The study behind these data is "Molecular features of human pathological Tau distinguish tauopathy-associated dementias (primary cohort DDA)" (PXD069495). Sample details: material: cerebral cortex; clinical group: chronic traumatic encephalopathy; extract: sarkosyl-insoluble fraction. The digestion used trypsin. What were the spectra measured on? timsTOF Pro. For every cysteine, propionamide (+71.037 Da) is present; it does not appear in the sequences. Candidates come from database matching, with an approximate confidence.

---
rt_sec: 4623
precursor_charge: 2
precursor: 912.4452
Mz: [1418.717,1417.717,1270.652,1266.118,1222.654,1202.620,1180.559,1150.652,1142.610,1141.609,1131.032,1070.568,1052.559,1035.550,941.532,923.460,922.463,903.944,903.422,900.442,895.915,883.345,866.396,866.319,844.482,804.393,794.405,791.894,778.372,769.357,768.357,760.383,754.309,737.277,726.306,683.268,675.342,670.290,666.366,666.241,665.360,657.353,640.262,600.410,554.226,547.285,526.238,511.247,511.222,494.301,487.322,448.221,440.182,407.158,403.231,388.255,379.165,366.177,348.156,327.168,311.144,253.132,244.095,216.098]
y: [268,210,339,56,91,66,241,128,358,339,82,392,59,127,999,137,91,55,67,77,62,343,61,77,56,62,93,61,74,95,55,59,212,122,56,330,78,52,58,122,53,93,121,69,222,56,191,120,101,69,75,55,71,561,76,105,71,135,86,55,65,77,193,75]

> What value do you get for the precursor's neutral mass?
1822.876 Da, found by subtracting 1.00728 from the m/z and multiplying the difference by 2.

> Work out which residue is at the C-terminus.
Lysine, K.

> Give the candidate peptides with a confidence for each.
NEYFEAEPEDLVAGIK
ID confidence: firm
Other candidates: nothing close

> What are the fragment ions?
[(941.532, "y9"), (407.158, "b3"), (1070.568, "y10"), (1142.610, "y11 M+1"), (883.345, "b7"), (1141.609, "y11"), (1270.652, "y12"), (683.268, "b5"), (1418.717, "y13 M+1"), (554.226, "b4"), (754.309, "b6"), (1417.717, "y13"), (244.095, "b2"), (737.277, "b6-NH3"), (666.241, "b5-NH3"), (388.255, "y4"), (511.222, "internal YFEA"), (348.156, "internal FEA"), (866.319, "b7-NH3"), (216.098, "a2"), (487.322, "y5"), (379.165, "a3"), (440.182, "internal EYF"), (600.410, "y6"), (903.422, "precursor-H2O 2+"), (1052.559, "y10-H2O"), (726.306, "a6"), (844.482, "y8")]